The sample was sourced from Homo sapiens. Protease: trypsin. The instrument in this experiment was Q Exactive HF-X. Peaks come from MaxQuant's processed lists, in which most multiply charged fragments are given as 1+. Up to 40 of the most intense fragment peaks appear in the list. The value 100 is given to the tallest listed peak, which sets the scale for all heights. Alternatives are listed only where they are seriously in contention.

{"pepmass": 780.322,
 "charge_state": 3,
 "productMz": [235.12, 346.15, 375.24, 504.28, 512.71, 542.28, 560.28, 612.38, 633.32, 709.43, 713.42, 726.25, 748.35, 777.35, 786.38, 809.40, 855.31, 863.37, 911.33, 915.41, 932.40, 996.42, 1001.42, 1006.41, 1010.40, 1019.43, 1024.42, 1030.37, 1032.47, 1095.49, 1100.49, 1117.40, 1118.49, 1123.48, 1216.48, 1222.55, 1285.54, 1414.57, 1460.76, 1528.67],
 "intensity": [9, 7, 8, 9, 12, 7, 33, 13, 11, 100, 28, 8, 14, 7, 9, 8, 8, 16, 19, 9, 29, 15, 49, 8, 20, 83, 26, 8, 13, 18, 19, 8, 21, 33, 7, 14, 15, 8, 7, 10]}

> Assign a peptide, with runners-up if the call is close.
{"LPQDHADSC(+57.02)VVSS(+79.97)DDEELSR": "99%"}

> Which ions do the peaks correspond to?
1019.43 y9-H3PO4 | 1123.48 b10 | 932.40 y8-H3PO4 | 1024.42 b9 | 1118.49 y10-H3PO4 | 1095.49 a10 | 863.37 y7 | 996.42 a9 | 748.35 y6 | 1222.55 b11 | 512.71 b9^2 | 633.32 y5 | 504.28 y4 | 375.24 y3 | 1030.37 y8 | 1006.41 b9-H2O | 1117.40 y9 | 1216.48 y10 | 777.35 b7

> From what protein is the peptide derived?
E3 ubiquitin-protein ligase RNF4 (RNF4, P78317), residues 83 to 102.

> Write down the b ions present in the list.
b7, b9, b10 and b11.

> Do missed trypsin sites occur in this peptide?
No.